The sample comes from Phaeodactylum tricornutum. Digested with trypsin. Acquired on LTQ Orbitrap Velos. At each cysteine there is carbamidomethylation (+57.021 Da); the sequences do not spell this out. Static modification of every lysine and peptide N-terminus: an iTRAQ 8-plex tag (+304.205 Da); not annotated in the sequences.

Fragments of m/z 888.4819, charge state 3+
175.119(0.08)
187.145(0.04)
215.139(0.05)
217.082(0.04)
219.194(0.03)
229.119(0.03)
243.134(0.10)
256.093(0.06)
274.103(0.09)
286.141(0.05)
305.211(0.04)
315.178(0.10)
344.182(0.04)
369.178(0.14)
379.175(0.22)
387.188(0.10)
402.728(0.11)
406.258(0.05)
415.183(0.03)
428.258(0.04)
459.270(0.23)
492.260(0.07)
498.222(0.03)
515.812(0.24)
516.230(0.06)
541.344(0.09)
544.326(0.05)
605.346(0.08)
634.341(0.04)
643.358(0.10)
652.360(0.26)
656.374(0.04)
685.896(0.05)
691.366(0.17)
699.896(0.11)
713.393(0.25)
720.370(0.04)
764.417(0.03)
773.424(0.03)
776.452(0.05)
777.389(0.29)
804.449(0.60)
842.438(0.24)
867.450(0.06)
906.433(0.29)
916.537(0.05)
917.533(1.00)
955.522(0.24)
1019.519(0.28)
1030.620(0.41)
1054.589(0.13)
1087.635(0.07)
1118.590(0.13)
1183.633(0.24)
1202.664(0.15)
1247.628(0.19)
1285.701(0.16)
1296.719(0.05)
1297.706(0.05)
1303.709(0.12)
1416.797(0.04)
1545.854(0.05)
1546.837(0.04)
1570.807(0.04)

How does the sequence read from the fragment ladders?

Precursor record: m/z 888.4819 | charge 3+ | neutral mass 2662.424 Da.

The y series goes from the C-terminus, and its starting value is water plus a proton (19.018):
y1 175.119: +156.101 = R
y3 379.175: +204.056 = tentatively G + M(+15.99), order unknown
y4 492.260: +113.085 = L/I
y5 605.346: +113.086 = L/I
y6 720.370: +115.024 = D
y7 777.389: +57.019 = G
y8 906.433: +129.044 = E
y9 1019.519: +113.086 = L/I
y10 1118.590: +99.071 = V
y11 1247.628: +129.038 = E
Mass difference, last y ion to MH+: 1415.80 = a gap, left open

b ladder, read from the N-terminal end, beginning with a proton (1.007):
b1 406.258: +405.251 = T with the terminal +304.21
b(n) 634.341: +228.083 = tentatively M + P, or N + N, order unknown
b(n) 691.366: +57.025 = G
b(n) 804.449: +113.083 = L/I
b(n) 917.533: +113.084 = L/I
b(n) 1030.620: +113.087 = L/I
b(n) 1087.635: +57.015 = G
b(n) 1202.664: +115.029 = D
b(n) 1303.709: +101.045 = T
b(n) 1416.797: +113.088 = L/I
b(n) 1545.854: +129.057 = E

Putting the steps together: T[228.083]GLLLGDTLEVLEGDLL[204.056]R. This is not a full sequence. Mass does not tell L from I, so L stands for either.

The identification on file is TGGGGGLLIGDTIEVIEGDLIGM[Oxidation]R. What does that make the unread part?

GGGG accounts for the 228.083 gap (calc. 228.086).
GM[Oxidation] accounts for the 204.056 gap (calc. 204.057).
Peptide mass: 2662.415 Da (calculated).

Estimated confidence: high
Peak assignments: 175.12 -> y1, 187.15 -> int(TI-CO), 215.14 -> int(TI), 217.08 -> int(DT), 229.12 -> int(EV), 243.13 -> int(IE), 256.09 -> int(GDT-H2O), 274.10 -> int(GDT), 286.14 -> int(IGD), 305.21 -> whole tag, 315.18 -> y3-CH4SO, 344.18 -> int(TIE), 379.18 -> y3, 387.19 -> int(IGDT), 406.26 -> b1, 415.18 -> int(IEGD), 428.26 -> y4-CH4SO, 492.26 -> y4, 541.34 -> y5-CH4SO, 605.35 -> y5, 634.34 -> b5, 656.37 -> y6-CH4SO, 691.37 -> b6, 713.39 -> y7-CH4SO, 720.37 -> y6, 776.45 -> a7, 777.39 -> y7, 804.45 -> b7, 842.44 -> y8-CH4SO, 906.43 -> y8, 917.53 -> b8, 955.52 -> y9-CH4SO, 1019.52 -> y9, 1030.62 -> b9, 1054.59 -> y10-CH4SO, 1087.64 -> b10, 1118.59 -> y10, 1183.63 -> y11-CH4SO, 1202.66 -> b11, 1247.63 -> y11, 1285.70 -> b12-H2O, 1296.72 -> y12-CH4SO, 1303.71 -> b12, 1416.80 -> b13, 1545.85 -> b14